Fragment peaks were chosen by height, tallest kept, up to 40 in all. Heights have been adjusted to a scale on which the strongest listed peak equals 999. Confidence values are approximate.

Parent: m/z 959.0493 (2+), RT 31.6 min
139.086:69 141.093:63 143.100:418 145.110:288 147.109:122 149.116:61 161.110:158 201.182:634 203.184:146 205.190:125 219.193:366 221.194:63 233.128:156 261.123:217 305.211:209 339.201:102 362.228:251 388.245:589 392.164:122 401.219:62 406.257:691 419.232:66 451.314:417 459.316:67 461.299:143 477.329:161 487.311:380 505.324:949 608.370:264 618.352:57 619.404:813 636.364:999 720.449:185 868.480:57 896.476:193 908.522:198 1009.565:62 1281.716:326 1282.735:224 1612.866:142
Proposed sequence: [+304.2054]-TVMPYISTTPAK[+304.2054]
Posterior probability: 0.99
Modifications: an iTRAQ 8-plex tag on the N-terminus and an iTRAQ 8-plex tag on K12 | Chemical formula: C73[13C]14H145N19[15N]2O24S | Calculated monoisotopic mass: 1916.0902 Da | Error: -3.2 ppm | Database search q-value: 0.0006 | Measured neutral mass: 1916.084 Da | Residues the ladder does not order: P4-Y5, S7-T8, P10-A11
Peaks accounted for: 233.128 (int(PY-CO)), 261.123 (int(PY)), 305.211 (intact tag), 406.257 (b1), 451.314 (y1), 477.329 (a2), 487.311 (b2-H2O), 505.324 (b2), 608.370 (a3), 618.352 (b3-H2O), 619.404 (y3), 636.364 (b3), 720.449 (y4), 868.480 (a5), 896.476 (b5), 908.522 (y6), 1009.565 (b6), 1281.716 (y9)

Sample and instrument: Proteins were digested with trypsin. Mass spectrometer used: Q Exactive.